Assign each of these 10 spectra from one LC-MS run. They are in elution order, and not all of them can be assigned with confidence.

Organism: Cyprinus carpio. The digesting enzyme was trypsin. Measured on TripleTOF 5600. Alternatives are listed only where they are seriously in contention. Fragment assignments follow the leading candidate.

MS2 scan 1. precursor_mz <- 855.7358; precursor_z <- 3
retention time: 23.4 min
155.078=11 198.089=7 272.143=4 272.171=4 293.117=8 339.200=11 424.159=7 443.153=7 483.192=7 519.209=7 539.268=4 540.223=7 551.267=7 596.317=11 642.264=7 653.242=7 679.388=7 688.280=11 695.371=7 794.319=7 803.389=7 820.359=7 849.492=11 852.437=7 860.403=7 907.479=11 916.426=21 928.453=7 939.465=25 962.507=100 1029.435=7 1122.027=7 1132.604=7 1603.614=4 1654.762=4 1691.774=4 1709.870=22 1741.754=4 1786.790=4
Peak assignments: no ion series assigned
Hits: no peptide assigned

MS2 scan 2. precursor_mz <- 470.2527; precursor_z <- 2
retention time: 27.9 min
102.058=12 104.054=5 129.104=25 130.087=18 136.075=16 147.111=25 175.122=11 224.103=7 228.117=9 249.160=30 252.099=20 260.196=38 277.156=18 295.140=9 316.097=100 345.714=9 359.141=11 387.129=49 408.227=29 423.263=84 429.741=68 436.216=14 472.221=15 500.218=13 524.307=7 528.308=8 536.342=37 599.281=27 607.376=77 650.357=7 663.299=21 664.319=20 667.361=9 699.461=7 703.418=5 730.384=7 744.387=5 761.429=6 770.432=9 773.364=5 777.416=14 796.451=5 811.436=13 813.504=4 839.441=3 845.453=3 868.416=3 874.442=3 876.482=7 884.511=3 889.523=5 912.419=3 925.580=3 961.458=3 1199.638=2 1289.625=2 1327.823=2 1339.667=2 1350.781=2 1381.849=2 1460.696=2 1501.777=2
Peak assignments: no ion series assigned
Hits: no reliable match

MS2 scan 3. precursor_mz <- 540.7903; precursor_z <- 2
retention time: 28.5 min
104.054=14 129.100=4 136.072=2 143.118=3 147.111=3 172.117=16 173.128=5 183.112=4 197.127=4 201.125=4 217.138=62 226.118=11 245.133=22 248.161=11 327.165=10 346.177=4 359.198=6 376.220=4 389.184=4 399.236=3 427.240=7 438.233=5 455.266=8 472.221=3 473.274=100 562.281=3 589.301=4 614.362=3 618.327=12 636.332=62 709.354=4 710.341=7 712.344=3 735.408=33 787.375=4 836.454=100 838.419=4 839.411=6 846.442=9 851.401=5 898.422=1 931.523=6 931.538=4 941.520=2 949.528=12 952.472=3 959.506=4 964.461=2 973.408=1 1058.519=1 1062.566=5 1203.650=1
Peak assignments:
* 473.274 = y(4)+
* 836.454 = y(7)+
* 636.332 = y(5)+
* 217.138 = a(2)+
* 735.408 = y(6)+
* 245.133 = b(2)+
* 104.054 = immonium M
* 949.528 = y(8)+
* 618.327 = y(5)-H2O+
* 226.118 = int. PQ
* 248.161 = y(2)+
* 327.165 = int. PQT
* 455.266 = y(4)-H2O+
* 427.240 = b(4)-H2O+
* 359.198 = y(3)-NH3+
* 931.523 = y(8)-H2O+
* 173.128 = int. TV-CO
* 346.177 = b(3)+
* 376.220 = y(3)+
* 183.112 = int. TV-H2O
* 389.184 = int. YPQ
* 201.125 = int. TV
* 147.111 = y(1)+
Hits:
1. MLTVYPQTK - very high
Monoisotopic mass: 1079.5685 Da
Order taken from the database: none

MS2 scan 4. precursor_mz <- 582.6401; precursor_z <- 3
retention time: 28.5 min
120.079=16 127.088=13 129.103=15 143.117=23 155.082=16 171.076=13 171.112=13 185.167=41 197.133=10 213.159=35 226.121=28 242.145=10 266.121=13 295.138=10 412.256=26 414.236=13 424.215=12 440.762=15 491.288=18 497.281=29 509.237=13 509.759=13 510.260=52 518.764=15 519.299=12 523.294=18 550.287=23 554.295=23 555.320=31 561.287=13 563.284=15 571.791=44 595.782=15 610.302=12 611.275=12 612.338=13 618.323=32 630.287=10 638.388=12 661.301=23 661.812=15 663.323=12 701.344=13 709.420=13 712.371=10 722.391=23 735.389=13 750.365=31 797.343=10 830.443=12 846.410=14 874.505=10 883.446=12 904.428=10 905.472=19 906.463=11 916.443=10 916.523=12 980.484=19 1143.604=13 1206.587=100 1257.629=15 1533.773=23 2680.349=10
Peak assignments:
* 1206.587 = y(10)+
* 185.167 = a(2)+
* 213.159 = b(2)+
* 1533.773 = y(13)+
* 661.301 = y(11)++
* 980.484 = y(8)+
Hits:
1. VLIVDPESNKEM(ox)TVR - high
Monoisotopic mass: 1744.9029 Da
Order taken from the database: V1-L2, I3-V4, P6-E7, S8-R15

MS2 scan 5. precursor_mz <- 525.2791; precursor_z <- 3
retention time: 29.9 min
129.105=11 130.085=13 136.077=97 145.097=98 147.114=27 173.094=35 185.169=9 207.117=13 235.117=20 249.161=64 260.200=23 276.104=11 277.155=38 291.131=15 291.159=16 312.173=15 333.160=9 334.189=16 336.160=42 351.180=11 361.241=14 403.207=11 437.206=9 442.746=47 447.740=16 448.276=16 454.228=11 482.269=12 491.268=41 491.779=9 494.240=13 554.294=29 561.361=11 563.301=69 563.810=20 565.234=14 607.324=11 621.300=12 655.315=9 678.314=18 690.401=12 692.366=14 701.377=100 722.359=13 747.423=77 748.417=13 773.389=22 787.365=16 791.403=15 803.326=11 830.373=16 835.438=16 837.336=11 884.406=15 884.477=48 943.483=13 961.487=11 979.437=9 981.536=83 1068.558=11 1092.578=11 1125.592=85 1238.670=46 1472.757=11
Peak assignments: no ion series assigned
Hits: unknown

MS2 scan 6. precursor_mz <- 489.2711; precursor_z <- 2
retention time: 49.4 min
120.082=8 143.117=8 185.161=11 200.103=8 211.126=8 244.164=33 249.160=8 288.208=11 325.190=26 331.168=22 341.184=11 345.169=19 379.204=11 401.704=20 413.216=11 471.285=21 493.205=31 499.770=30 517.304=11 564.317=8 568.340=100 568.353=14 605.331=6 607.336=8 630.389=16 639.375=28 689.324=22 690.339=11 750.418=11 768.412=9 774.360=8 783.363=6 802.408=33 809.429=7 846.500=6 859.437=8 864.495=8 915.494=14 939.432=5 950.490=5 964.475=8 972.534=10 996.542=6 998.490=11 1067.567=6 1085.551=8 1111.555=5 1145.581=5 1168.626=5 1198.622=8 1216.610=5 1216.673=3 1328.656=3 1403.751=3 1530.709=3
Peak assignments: no ion series assigned
Hits: unknown

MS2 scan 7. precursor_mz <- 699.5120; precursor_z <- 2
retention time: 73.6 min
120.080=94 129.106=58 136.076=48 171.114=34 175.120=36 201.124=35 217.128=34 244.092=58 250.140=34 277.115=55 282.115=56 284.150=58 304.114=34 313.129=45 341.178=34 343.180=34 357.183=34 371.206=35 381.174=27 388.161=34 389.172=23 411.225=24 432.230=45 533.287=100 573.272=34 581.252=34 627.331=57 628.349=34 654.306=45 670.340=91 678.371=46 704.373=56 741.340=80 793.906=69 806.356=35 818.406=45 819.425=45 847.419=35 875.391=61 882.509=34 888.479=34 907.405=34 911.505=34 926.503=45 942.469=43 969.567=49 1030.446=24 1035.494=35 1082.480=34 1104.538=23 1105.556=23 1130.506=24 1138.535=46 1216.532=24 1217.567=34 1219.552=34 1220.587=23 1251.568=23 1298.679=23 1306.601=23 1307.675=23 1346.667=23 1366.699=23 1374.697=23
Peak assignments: no ion series assigned
Hits: unidentified

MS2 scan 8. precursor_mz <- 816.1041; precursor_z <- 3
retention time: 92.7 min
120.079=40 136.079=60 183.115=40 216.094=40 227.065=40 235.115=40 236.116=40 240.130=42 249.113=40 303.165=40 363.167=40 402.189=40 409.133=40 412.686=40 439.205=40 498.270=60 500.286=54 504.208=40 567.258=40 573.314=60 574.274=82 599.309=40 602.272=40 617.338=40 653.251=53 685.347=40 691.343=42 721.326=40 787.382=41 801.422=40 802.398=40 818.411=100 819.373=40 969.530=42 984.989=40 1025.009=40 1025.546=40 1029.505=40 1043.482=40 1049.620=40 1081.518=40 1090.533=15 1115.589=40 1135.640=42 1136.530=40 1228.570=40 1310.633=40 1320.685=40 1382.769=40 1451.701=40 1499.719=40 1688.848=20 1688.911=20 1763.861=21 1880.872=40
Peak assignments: no ion series assigned
Hits: not identified

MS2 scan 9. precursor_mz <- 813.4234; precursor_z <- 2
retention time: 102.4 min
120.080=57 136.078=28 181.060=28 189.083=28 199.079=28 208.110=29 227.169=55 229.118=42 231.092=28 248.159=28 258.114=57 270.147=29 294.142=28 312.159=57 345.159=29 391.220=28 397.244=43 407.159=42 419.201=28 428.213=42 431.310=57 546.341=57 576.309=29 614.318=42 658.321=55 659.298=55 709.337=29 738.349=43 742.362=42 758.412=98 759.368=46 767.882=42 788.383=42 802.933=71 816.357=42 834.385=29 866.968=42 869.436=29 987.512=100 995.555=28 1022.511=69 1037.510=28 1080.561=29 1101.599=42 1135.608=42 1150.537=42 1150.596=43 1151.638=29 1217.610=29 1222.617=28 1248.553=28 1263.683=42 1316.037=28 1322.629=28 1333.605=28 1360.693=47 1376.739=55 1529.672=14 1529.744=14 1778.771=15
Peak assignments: no ion series assigned
Hits: no peptide assigned

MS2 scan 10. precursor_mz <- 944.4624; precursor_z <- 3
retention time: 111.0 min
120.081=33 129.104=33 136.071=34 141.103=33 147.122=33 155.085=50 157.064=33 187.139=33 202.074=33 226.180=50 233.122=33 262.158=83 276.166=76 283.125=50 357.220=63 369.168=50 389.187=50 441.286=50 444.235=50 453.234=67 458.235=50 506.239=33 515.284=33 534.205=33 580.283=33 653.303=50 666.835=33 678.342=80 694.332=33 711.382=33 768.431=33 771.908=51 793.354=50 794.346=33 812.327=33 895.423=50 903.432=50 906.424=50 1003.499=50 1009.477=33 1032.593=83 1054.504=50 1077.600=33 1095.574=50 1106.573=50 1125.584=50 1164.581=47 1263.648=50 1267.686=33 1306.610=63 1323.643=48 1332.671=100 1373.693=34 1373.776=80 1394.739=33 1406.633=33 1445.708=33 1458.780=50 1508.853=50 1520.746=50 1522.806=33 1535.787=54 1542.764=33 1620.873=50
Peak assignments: no ion series assigned
Hits: no reliable match